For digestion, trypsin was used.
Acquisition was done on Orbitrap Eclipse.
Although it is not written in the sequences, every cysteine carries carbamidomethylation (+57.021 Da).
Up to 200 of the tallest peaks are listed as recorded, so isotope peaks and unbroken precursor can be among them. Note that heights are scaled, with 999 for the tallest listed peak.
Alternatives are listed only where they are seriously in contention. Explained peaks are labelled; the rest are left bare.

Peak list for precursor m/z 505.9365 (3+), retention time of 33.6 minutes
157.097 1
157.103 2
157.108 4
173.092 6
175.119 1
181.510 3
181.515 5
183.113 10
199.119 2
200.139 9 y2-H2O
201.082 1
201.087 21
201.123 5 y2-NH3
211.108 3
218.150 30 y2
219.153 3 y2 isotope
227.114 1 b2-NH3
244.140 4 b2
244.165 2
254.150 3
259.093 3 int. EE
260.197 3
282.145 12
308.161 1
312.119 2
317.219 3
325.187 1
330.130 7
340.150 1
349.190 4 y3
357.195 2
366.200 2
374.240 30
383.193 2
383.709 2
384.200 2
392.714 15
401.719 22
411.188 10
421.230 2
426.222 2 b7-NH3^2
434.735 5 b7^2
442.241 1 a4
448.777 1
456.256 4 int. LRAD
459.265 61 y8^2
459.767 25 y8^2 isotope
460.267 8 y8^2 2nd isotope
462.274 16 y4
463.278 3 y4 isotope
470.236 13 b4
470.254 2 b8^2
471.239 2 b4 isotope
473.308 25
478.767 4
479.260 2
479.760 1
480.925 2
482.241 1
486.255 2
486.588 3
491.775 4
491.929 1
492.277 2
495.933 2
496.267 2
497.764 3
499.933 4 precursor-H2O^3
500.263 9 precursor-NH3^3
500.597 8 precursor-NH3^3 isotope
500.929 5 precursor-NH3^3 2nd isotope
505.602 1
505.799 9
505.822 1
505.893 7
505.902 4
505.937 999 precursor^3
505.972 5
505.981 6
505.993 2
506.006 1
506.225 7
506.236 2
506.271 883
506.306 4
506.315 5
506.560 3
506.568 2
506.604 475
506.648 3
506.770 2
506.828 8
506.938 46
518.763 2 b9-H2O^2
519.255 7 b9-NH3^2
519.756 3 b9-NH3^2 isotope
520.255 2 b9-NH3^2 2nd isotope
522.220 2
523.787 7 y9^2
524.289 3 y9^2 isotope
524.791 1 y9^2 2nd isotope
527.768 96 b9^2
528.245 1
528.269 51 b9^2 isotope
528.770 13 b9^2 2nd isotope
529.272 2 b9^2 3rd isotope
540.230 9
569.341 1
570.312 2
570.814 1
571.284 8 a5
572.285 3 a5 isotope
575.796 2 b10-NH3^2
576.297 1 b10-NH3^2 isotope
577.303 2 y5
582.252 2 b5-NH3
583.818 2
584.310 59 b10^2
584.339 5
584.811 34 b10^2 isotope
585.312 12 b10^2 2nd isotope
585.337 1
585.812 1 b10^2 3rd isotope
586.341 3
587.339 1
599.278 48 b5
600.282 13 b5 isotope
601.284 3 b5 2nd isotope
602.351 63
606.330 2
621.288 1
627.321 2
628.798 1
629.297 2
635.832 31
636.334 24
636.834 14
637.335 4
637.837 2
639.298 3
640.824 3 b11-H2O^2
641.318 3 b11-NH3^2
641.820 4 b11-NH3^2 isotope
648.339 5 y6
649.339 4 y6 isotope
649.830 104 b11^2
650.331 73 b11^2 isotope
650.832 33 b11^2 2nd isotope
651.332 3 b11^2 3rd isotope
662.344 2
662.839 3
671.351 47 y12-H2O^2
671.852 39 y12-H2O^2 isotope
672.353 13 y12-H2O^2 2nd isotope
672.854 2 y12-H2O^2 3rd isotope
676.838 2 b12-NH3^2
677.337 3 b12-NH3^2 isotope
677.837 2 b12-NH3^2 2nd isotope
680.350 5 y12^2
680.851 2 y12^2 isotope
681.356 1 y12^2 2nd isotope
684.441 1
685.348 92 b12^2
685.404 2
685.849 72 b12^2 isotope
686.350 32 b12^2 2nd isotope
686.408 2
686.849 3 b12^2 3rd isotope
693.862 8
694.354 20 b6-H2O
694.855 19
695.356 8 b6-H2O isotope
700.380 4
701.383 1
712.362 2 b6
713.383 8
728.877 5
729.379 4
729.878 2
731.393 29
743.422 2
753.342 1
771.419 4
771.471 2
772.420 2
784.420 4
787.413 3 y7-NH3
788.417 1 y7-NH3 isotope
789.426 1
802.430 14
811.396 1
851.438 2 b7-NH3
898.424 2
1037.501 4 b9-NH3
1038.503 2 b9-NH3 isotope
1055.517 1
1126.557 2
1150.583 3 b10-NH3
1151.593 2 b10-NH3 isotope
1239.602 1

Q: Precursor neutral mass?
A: It is 1514.788 Da, since (m/z − 1.00728) × 3 gives that value.

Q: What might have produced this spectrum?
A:
  RSPEELRADLMAK [99%]